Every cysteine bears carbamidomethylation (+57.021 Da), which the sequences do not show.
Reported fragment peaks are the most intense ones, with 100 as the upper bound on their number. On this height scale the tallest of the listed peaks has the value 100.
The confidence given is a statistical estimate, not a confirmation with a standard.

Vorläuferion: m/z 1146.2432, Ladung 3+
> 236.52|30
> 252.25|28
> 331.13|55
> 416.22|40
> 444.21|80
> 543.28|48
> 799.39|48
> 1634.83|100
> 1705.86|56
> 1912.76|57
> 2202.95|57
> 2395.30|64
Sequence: [Carbamyl]-GTEIVANAIADSEAFSIAGGGDTLAAIDLFGIADK
ID confidence: low
Ion assignments: 444.21 = b4 | 331.13 = b3 | 543.28 = b5 | 799.39 = b8 | 416.22 = a4

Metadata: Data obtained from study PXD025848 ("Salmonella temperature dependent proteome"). Sample source (organism): Salmonella enterica subsp. enterica serovar Typhimurium str. 14028S. Late-log cells lysed in 9.3 M urea; DTT reduction, iodoacetamide alkylation, LysC/trypsin digestion; nano-LC on PepMap C18 (50 cm, 180 min gradient) with Q Exactive Plus, data-dependent MS/MS, label-free quantification. Conditions of this sample: strain: 14028s (NCTC 12023); genotype: wild type; material: whole cell lysate; treatment: growth temperature 20 °C; medium: LB medium. Proteins were cut into peptides with trypsin.